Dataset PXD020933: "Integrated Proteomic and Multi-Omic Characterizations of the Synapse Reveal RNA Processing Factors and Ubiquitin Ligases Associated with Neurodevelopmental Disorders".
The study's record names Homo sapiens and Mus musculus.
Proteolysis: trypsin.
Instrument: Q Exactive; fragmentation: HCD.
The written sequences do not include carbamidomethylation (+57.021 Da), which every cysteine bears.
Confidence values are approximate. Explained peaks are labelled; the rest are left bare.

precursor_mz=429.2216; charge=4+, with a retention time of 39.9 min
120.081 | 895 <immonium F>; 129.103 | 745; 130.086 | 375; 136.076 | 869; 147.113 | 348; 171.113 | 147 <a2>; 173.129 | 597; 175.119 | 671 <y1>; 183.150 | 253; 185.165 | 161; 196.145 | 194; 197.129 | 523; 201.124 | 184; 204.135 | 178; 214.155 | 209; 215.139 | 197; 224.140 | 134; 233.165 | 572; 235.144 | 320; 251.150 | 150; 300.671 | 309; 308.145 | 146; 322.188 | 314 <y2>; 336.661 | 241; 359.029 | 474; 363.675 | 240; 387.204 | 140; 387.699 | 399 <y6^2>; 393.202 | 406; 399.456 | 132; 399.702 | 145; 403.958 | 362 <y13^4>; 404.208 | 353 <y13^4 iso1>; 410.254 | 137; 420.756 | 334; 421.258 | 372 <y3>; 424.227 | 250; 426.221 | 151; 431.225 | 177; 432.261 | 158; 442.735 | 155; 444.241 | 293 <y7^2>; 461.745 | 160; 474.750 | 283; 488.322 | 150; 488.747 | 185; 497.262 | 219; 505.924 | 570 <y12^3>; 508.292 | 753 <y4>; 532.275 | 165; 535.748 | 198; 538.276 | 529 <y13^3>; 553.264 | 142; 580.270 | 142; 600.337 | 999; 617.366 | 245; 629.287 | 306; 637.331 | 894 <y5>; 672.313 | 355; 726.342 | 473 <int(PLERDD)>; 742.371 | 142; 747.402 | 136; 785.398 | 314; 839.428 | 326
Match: TPLERDDLHESVFR
Confidence: 99%
Calculated monoisotopic mass: 1712.8482 Da
Precursor mass error: +5.3 ppm
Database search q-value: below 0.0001
Organism: Homo sapiens